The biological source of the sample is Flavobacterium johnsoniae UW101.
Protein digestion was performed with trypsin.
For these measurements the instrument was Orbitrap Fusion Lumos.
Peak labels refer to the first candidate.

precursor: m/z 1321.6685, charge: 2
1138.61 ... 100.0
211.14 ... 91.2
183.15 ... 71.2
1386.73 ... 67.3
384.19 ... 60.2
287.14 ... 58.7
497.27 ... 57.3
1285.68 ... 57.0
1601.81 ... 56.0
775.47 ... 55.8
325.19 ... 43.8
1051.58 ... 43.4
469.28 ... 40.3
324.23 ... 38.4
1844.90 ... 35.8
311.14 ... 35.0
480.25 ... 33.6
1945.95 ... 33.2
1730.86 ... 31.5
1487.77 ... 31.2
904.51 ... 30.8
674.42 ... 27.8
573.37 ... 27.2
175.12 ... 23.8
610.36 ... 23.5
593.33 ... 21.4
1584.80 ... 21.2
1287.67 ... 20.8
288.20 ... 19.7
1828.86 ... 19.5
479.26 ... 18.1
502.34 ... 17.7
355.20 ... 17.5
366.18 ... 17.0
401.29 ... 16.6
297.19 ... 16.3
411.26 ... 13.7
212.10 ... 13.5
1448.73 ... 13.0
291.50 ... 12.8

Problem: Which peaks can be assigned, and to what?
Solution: 175.12 y1 +R | 288.20 y2 +L | 401.29 y3 +I | 502.34 y4 +T | 573.37 y5 +A | 674.42 y6 +T | 775.47 y7 +T | 904.51 y8 +E | 1051.58 y9 +F | 1138.61 y10 +S | 1285.68 y11 +F | 1386.73 y12 +T | 1487.77 y13 +T | 1601.81 y14 +N | 1730.86 y15 +E | 1844.90 y16 +N | 1945.95 y17 +T | 287.14 b3 +TAN | 384.19 b4 +P | 497.27 b5 +I | 610.36 b6 +I | 1584.80 y14-NH3 | 366.18 b4-H2O | 479.26 b5-H2O | 480.25 b5-NH3 | 593.33 b6-NH3 | 469.28 a5 | 183.15 internal-PI-CO | 211.14 internal-PI | 212.10 internal-NP | 324.23 internal-PII | 325.19 internal-NPI | 411.26 internal-PIIS

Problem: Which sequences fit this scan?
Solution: TANPIISTNENTTFSFETTATILR (confidence 99%)

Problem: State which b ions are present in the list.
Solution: b3, b4, b5 and b6.